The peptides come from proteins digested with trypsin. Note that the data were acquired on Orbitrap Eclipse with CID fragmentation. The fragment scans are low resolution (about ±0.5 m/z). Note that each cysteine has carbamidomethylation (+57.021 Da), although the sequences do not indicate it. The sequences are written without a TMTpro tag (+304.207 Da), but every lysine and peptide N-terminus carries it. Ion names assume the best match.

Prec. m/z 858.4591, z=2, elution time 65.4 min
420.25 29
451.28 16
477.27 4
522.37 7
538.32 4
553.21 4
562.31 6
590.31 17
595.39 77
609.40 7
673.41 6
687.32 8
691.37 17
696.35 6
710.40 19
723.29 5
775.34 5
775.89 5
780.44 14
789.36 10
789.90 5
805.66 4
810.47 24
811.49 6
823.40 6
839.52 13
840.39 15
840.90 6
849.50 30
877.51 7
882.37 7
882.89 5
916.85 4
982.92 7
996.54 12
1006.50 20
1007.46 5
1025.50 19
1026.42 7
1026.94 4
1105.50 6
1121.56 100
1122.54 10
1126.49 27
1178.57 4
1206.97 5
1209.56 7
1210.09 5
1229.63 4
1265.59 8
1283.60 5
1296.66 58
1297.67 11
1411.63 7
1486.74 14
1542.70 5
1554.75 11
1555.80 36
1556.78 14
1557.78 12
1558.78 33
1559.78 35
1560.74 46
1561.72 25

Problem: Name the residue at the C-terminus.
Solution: K = lysine.

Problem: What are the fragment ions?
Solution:
| m/z | ion |
|---|---|
| 420.25 | b_1 |
| 451.28 | y_1 |
| 477.27 | b_2 |
| 538.32 | y_2 |
| 562.31 | a_3 |
| 590.31 | b_3 |
| 595.39 | y_3 |
| 673.41 | b_4-H2O |
| 691.37 | b_4 |
| 710.40 | y_4 |
| 839.52 | y_5 |
| 849.50 | precursor-H2O++ |
| 877.51 | b_5 |
| 1006.50 | b_6 |
| 1025.50 | y_6 |
| 1026.42 | y_6 13C |
| 1121.56 | b_7 |
| 1122.54 | b_7 13C |
| 1126.49 | y_7 |
| 1178.57 | b_8 |
| 1265.59 | b_9 |
| 1296.66 | y_9 |
| 1297.67 | y_9 13C |

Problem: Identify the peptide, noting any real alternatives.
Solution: DGLTWEDGSK
Est. probability: 0.99

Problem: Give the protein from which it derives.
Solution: Oligopeptide ABC transporter, periplasmic oligopeptide-binding protein OppA (KY5_5630, A0A291QGG7), residues 130 to 139.

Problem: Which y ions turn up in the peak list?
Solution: y1, y2, y3, y4, y5, y6, y7 and y9.